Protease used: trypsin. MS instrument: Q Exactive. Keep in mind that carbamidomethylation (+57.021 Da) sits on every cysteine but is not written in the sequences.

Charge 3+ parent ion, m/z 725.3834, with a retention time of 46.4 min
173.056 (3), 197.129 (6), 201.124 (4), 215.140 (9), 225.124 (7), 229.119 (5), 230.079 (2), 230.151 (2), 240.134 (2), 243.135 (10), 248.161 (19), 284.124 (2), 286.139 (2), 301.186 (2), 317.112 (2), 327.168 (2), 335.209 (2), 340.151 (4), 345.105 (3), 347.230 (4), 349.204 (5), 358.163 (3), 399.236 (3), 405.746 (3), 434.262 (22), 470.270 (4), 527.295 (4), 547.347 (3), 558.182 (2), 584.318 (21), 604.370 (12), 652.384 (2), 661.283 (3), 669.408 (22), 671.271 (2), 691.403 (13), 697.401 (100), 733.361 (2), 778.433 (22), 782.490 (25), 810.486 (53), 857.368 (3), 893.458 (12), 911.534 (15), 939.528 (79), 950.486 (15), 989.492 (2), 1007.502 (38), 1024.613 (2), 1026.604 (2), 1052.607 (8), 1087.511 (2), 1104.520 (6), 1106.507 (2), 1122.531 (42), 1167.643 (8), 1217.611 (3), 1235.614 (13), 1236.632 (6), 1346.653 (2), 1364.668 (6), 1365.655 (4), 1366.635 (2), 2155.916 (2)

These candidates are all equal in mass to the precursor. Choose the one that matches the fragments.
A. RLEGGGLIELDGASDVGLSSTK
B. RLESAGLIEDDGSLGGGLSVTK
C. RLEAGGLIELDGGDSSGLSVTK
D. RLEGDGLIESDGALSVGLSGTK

C, RLEAGGLIELDGGDSSGLSVTK.

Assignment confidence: 99%
What each peak is:
y2: 248.161
y3: 347.230
y4: 434.262
y5: 547.347
y6: 604.370
y7: 691.403
y8: 778.433
y9: 893.458
y10: 950.486
y11: 1007.502
y12: 1122.531
y13: 1235.614
y14: 1364.668
b3: 399.236
b4: 470.270
b5: 527.295
b6: 584.318
b7: 697.401
b7^2: 349.204
b8: 810.486
b8^2: 405.746
b9: 939.528
b10: 1052.607
b11: 1167.643
y2-H2O: 230.151
y11-H2O: 989.492
y12-H2O: 1104.520
y13-H2O: 1217.611
y14-H2O: 1346.653
a7: 669.408
a8: 782.490
a9: 911.534
a10: 1024.613
DG internal: 173.056
LS internal: 201.124
LE-CO internal: 215.140
LE-H2O internal: 225.124
LD internal: 229.119
DGG internal: 230.079
LE internal: 243.135
LDG internal: 286.139
GGDS internal: 317.112
ELD-H2O internal: 340.151
DGGD internal: 345.105
ELD internal: 358.163